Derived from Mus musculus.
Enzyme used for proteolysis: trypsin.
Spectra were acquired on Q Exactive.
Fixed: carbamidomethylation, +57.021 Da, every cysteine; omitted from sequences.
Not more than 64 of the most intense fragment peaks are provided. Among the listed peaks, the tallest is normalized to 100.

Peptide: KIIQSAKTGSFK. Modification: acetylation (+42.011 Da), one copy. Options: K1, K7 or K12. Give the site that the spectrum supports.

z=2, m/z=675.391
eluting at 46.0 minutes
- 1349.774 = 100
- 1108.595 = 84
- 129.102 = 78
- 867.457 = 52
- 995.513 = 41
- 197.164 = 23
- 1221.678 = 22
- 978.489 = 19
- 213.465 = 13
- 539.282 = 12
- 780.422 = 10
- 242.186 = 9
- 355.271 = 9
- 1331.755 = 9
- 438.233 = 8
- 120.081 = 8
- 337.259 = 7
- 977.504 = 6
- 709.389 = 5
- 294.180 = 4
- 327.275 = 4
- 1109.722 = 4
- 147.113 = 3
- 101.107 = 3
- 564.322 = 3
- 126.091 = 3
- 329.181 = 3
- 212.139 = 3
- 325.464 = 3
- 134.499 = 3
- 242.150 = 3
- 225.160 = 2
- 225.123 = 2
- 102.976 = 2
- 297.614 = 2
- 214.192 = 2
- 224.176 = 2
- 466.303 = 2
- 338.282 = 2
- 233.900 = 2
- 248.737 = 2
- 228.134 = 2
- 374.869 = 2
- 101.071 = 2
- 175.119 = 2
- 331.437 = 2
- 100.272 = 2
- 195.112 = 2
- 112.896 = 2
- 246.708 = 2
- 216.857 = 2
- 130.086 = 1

A modification at K7 accounts for y2+ at 294.180, y4+ at 438.233 and y5+ at 539.282, whereas one at K12 does not. When tested against y8+ at 867.457, y9+ at 995.513 and y10+ at 1108.595, the placement at K7 holds and the placement at K1 does not. Answer: K7 (KIIQSAK(ac)TGSFK).

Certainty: 0.99
Peak labels: {"101.07": "imm Q", "101.11": "a1+", "120.08": "imm F", "126.09": "imm K(ac)-NH3", "129.10": "y1-H2O+", "130.09": "y1-NH3+", "147.11": "y1+", "214.19": "a2+", "224.18": "b2-H2O+", "225.16": "b2-NH3+", "242.15": "internal IQ", "242.19": "b2+", "294.18": "y2+", "327.28": "a3+", "329.18": "internal IQS", "337.26": "b3-H2O+", "355.27": "b3+", "438.23": "y4+", "466.30": "b4-NH3+", "539.28": "y5+", "709.39": "y6+", "780.42": "y7+", "867.46": "y8+", "977.50": "y9-H2O+", "978.49": "y9-NH3+", "995.51": "y9+", "1108.60": "y10+", "1221.68": "y11+", "1349.77": "precursor+"}